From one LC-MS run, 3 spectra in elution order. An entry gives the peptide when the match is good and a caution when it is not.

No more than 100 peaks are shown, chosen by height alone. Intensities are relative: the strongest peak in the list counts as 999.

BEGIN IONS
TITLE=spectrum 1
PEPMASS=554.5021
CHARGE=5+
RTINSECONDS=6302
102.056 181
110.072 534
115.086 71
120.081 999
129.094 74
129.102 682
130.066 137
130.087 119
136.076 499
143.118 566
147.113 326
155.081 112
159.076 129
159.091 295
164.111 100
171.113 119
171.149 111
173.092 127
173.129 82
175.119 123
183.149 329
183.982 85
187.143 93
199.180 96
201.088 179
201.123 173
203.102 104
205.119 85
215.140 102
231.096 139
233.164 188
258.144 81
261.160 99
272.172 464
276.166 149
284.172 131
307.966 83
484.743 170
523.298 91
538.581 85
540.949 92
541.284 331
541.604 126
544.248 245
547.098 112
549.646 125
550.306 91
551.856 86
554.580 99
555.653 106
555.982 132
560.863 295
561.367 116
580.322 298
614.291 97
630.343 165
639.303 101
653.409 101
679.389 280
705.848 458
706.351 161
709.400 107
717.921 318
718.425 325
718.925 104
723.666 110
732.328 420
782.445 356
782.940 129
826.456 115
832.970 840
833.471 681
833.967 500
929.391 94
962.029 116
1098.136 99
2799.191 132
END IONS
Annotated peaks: E immonium (102.06), H immonium (110.07), F immonium (120.08), y1-H2O (129.10), y1-NH3 (130.09), y1 (147.11), a2 (233.16), internal LSG (258.14), b2 (261.16), y2 (284.17), y10-H2O 2+ (551.86), y10 2+ (560.86), y10 2+ isotope (561.37), y12 2+ (653.41), y13 2+ (717.92), y13 2+ isotope (718.43), y13 2+ 2nd isotope (718.93), b7 (732.33), y14 2+ (782.45), y14 2+ isotope (782.94), y15 2+ (832.97), y15 2+ isotope (833.47), y15 2+ 2nd isotope (833.97)
Peptide call: IFNNGADLSGITEENAPLKLSKAVHK as its M+2 isotope, fairly confident

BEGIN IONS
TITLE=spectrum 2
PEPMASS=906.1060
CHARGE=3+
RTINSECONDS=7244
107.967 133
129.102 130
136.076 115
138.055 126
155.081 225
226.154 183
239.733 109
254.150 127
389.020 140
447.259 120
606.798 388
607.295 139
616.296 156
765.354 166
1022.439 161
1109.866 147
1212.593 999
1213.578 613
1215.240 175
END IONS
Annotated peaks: y1-H2O (129.10), Y immonium (136.08), internal PG (155.08), internal PGV (254.15), y10 2+ (606.80), y10 2+ isotope (607.30), b6 (765.35), b8 (1022.44), y10 (1212.59)
Peptide call: C(+57.02)ALKYEPC(+57.02)LNPGVPENGYQTLYK as its M+2 isotope, tentative

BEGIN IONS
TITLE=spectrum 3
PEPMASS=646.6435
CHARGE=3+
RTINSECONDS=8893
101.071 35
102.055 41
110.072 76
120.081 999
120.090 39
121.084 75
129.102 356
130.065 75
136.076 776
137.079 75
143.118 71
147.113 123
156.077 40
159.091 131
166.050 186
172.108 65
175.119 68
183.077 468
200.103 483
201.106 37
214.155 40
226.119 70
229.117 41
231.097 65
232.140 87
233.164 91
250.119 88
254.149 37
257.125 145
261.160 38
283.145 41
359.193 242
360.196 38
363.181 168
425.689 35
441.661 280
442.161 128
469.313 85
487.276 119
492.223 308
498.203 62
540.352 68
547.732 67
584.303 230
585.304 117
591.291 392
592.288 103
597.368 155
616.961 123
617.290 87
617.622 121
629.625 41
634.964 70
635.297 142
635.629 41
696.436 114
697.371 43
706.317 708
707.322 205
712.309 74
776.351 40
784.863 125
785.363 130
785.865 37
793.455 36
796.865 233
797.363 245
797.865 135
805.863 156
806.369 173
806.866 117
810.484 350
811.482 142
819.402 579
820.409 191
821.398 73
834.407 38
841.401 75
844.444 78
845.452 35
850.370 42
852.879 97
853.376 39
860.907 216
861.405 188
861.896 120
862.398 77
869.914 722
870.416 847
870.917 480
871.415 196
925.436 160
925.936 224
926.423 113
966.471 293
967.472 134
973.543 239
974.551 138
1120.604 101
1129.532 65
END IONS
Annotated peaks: Q immonium (101.07), E immonium (102.06), F immonium (120.08), F immonium isotope (121.08), y1-H2O (129.10), y1 (147.11), a2 (172.11), b2-NH3 (183.08), b2 (200.10), b2 isotope (201.11), b3 (257.13), y3 (359.19), y3 isotope (360.20), y5 (584.30), y5 isotope (585.30), y13-NH3 2+ (776.35), y13 2+ (784.86), y13 2+ isotope (785.36), y13 2+ 2nd isotope (785.87), y14 2+ (841.40), y15-H2O 2+ (860.91), y15-H2O 2+ isotope (861.41), y15 2+ (869.91), y15 2+ isotope (870.42), y15 2+ 2nd isotope (870.92), y15 2+ 3rd isotope (871.42), y16-NH3 2+ (925.44), y16-NH3 2+ isotope (925.94)
Peptide call: AQGLTEEDIVFLPQPDK with a calcium ion in place of two protons (+37.947 Da) (unlocalised), fairly confident

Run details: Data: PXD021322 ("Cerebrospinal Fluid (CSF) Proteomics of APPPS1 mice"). Sample source (organism): Mus musculus. Experimental condition: material: cerebrospinal fluid; time: adult. The digesting enzyme was trypsin. MS instrument: Q Exactive | fragmentation: HCD.